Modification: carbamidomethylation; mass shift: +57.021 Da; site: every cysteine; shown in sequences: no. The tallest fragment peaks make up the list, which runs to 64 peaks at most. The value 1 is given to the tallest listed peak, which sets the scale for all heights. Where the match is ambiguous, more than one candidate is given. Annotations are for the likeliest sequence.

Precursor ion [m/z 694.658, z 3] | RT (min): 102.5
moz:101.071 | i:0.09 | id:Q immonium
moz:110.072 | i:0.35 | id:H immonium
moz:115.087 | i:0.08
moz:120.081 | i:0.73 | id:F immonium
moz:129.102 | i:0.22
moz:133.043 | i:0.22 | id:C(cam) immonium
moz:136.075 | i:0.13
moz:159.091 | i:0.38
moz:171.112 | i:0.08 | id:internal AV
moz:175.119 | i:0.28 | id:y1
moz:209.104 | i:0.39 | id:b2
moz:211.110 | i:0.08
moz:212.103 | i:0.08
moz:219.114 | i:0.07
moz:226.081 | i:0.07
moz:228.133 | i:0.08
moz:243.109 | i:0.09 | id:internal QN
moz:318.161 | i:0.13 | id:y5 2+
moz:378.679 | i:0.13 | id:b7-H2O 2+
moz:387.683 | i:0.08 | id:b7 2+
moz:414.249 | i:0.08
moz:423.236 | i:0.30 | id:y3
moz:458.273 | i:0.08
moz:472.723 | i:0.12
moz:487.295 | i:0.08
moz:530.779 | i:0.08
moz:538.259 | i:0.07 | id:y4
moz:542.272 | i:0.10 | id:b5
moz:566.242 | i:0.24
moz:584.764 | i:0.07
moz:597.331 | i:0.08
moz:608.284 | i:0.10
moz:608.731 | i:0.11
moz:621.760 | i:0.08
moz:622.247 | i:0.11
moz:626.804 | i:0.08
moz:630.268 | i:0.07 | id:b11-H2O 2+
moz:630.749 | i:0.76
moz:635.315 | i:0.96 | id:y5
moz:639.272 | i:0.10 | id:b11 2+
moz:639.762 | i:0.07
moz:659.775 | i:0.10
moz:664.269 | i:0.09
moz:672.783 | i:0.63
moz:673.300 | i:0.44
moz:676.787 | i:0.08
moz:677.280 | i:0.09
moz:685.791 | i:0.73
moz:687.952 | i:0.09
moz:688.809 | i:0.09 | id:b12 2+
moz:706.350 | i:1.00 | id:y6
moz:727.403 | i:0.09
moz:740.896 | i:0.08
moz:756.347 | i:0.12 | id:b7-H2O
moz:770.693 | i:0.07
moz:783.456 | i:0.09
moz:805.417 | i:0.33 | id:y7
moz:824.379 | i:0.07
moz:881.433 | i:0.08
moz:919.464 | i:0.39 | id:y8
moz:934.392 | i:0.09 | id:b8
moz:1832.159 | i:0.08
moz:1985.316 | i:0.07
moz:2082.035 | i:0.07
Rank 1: HAVSFMTCTQNVAPDTFR
Reliability: confident
Other possibilities: none
Modifications: only the fixed ones; Calculated monoisotopic mass: 2080.9459 Da; Intensity explained: 49%; Neutral mass: 2080.952 Da

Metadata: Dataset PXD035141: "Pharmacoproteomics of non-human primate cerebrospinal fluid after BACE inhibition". The sample was taken from Macaca mulatta. Sample details: material: cerebrospinal fluid. Proteolytic enzyme: trypsin. The peptide ions were fragmented by HCD; the mass spectrometer was Q Exactive.